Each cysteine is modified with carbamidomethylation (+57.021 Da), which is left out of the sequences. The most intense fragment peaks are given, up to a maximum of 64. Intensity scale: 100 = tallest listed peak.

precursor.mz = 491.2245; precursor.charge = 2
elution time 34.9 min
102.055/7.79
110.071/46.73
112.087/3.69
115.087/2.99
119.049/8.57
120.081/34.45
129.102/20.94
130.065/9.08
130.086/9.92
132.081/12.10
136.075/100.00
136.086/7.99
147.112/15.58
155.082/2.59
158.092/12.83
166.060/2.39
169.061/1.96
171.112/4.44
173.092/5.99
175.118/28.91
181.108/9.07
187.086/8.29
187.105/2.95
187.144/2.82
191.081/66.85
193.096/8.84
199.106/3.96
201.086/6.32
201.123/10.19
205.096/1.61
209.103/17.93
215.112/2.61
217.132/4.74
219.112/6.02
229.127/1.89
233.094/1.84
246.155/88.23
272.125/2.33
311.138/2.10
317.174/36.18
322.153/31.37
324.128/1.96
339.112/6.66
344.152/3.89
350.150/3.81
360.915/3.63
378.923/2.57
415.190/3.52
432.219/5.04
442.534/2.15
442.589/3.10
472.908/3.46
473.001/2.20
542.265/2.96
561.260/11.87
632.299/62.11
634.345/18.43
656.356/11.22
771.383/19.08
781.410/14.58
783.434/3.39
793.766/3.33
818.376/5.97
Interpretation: YWAEADAR
How sure: almost certain
PTMs: none | Formula: C44H60N12O14 | Calculated mass: 980.4352 Da | Mass error: -0.8 ppm | Explained intensity: 45% | Backbone bonds with an ion: 6 of 7 | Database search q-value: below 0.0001 | Protein: Tetratricopeptide repeat protein (HMPREF9195_01778, A0AA87NQC7) | Residues: 612-619 | Order not fixed by the main ion series: A5-D6
Identified fragments: imm Y = 136.075, y2 = 246.155, y6 = 632.299, a2 = 322.153, y1 = 175.118, y1-NH3 = 158.092, y5 = 561.260, imm E = 102.055, int(AE) = 201.086, int(AE-CO) = 173.092, y7 = 818.376, y4 = 432.219, y3-NH3 = 344.152, b2 = 350.150, imm R-NH3 = 112.087, y4-NH3 = 415.190, int(AEA) = 272.125, y2-NH3 = 229.127

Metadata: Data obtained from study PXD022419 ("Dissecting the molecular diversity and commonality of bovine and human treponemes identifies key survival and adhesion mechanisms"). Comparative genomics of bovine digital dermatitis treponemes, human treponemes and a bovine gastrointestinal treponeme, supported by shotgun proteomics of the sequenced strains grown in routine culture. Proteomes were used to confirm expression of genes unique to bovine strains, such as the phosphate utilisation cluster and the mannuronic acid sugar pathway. Sample details: material: cell pellet. Proteins were proteolysed with trypsin. Instrument used: Q Exactive.